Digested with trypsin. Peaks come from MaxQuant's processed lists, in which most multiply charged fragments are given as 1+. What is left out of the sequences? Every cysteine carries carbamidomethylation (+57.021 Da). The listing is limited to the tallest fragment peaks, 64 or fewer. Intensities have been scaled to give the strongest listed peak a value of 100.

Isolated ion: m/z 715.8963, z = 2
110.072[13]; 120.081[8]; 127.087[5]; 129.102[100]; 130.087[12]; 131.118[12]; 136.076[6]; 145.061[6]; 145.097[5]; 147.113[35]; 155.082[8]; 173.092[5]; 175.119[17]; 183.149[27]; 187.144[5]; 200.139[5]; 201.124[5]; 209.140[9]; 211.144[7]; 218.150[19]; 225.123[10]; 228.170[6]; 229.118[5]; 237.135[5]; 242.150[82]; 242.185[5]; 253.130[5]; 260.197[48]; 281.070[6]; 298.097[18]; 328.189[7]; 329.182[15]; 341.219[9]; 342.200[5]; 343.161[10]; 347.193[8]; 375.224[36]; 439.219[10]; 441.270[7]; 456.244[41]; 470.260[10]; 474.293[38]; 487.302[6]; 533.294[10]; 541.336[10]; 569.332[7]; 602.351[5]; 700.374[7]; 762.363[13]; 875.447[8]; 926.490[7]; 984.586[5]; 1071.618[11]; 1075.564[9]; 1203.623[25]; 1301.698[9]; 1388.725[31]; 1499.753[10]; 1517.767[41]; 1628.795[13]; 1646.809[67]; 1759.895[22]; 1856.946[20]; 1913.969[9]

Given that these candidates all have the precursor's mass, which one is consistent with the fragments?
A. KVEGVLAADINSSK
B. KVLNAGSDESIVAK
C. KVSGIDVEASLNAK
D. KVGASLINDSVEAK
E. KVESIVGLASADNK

D - KVGASLINDSVEAK. Matched b and y ion counts: 3 for A, 4 for B, 4 for C, 9 for D and 4 for E.

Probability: 99%
Ion assignments: 129.102 = y1-H2O, 147.113 = y1, 1203.623 = y12, 218.150 = y2, 329.182 = y3-H2O, 762.363 = y7, 130.087 = y1-NH3, 533.294 = y5, 1075.564 = y10, 875.447 = y8, 347.193 = y3, 211.144 = b2-NH3, 228.170 = b2, 201.124 = y2-NH3, 200.139 = y2-H2O